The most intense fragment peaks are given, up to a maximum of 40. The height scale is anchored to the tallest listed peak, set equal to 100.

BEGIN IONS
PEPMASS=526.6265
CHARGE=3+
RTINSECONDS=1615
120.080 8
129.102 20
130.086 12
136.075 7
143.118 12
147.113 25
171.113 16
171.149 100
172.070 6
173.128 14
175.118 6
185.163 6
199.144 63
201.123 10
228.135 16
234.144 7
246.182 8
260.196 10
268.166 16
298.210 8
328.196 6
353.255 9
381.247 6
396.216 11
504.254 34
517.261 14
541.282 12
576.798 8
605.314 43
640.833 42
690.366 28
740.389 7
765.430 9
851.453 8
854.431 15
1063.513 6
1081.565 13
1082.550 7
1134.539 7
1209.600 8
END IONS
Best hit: VVVAGAGGINHDELVK - 0.99
Calculated mass: 1576.8573 Da
Mass error: +0.2 ppm
Share of listed intensity explained: 74%
Cleavages seen: 9 of 15
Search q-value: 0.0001
From protein: Mitochondrial-processing peptidase subunit beta (PSYICH_LOCUS8300, A0A9P0CSJ0)
Residues: 228-243
Protein's organism: Psylliodes chrysocephalus
Stretches of unproven order: G7-I9, H11-L14
Fragment assignments: 129.10 -> y1-H2O, 130.09 -> y1-NH3, 143.12 -> int. VA-CO, 147.11 -> y1, 171.11 -> int. VA, 171.15 -> a2, 199.14 -> b2, 228.14 -> int. IN, 246.18 -> y2, 298.21 -> b3, 504.25 -> y9-NH3++, 541.28 -> y10++, 576.80 -> y11++, 605.31 -> y12++, 640.83 -> y13++, 690.37 -> y14++, 740.39 -> y6, 854.43 -> y7, 1081.57 -> y10, 1209.60 -> y12

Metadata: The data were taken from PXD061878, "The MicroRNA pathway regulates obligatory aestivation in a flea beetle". Species sampled: Psylliodes chrysocephalus. Conditions of this sample: material: whole body, adult females (pool of 4). Proteolysis was carried out with trypsin. Acquisition details: instrument Q Exactive, fragmentation HCD.